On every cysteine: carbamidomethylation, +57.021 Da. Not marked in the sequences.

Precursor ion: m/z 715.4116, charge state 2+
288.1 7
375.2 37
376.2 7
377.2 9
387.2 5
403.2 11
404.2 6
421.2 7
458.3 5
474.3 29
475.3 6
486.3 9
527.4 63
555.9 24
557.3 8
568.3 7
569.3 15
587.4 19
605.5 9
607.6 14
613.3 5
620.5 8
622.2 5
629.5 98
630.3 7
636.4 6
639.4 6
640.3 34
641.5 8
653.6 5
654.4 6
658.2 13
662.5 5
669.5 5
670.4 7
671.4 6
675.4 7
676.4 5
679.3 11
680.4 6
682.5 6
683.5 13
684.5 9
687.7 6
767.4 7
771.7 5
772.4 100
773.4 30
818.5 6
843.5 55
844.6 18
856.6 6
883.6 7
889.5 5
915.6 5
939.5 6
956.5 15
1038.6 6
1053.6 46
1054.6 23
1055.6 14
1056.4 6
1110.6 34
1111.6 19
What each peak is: y(2) (288.1), y(3) (375.2), y(3) M+1 (376.2), b(4) (377.2), y(4) or b(5) (474.3), y(10)(2+) (527.4), y(11)(2+) (555.9), b(6)-H2O (569.3), y(5) or b(6) (587.4), y(12)-H2O(2+) (620.5), y(12)(2+) (629.5), b(7)-H2O (640.3), b(7)-H2O M+1 (641.5), b(7) (658.2), y(6)-H2O (683.5), y(7) (772.4), y(7) M+1 (773.4), y(8) (843.5), y(8) M+1 (844.6), b(10) or y(9) (956.5), b(11)-NH3 (1038.6), y(10) (1053.6), y(10) M+1 (1054.6), b(11) (1055.6), b(11) M+1 (1056.4), y(11) (1110.6), y(11) M+1 (1111.6)
Peptide call: TAFGPLAANIVSLR
Match probability: 99%
PTMs: none
Molecular formula: C65H108N18O18
Error: -0.2 ppm
Bond coverage: 7 of 13
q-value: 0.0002
Organism: Trypanosoma cruzi
Order taken from the database: T1-A2, P5-L6, A8-V11, L13-R14

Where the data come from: The biological material was derived from Trypanosoma cruzi Dm28c. The proteins had been digested by trypsin. The instrument in this experiment was LTQ Orbitrap XL ETD. Fragment tolerance: 0.5 m/z.